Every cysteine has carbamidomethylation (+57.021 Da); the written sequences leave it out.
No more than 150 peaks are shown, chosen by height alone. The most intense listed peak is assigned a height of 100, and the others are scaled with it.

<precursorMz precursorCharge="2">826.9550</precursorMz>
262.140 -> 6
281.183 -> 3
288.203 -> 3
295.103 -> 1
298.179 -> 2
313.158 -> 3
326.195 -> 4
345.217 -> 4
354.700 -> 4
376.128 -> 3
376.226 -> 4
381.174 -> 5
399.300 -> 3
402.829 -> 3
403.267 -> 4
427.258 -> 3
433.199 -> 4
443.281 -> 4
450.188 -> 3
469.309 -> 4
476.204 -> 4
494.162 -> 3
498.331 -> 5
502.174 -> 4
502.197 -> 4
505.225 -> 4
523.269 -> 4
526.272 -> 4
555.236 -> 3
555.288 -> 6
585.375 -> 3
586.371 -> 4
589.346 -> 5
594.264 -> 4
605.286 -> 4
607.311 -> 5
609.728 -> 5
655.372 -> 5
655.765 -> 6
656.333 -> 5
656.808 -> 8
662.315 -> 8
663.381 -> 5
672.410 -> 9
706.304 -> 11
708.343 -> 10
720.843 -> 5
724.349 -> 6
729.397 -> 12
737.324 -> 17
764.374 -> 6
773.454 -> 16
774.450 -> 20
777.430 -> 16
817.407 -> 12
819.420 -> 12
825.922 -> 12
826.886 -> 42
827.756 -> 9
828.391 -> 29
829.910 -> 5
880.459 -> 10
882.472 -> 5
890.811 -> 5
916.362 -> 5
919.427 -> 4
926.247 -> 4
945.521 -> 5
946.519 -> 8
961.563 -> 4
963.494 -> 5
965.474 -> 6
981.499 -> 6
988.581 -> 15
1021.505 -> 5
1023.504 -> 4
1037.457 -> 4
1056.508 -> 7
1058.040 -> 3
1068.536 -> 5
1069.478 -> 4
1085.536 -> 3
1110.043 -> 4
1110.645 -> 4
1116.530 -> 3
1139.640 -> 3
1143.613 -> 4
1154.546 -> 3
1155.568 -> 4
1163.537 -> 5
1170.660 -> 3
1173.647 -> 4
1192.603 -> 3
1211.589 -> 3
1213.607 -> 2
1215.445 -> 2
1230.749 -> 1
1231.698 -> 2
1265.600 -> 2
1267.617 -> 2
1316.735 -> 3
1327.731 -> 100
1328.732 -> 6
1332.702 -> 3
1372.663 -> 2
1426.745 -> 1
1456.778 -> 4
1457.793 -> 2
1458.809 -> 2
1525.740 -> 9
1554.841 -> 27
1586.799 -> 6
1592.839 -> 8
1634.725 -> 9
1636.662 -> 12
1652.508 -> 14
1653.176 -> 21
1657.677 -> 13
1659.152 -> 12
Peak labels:
y2+	288.203
a3+	298.179
internal PEPG	381.174
y4+	498.331
y5+	585.375
y6-NH3+	655.372
y6+	672.410
y7+	773.454
y13++	777.430
b7+	880.459
b8-H2O+	963.494
b8+	981.499
b9+	1068.536
b10+	1155.568
y9+	1173.647
y11+	1327.731
y11+ iso1	1328.732
y12+	1456.778
y12+ iso1	1457.793
y12+ iso2	1458.809
Leading candidate: VPEPGWK[hydroxyisobutyryl]TSSPLLR (prob. 80%)

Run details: Species of origin: Mus musculus. The protein sample was treated with trypsin for digestion. The experiment used timsTOF Pro as its mass spectrometer. The peak lists were processed by MaxQuant, which moves fragments of known charge to their 1+ m/z.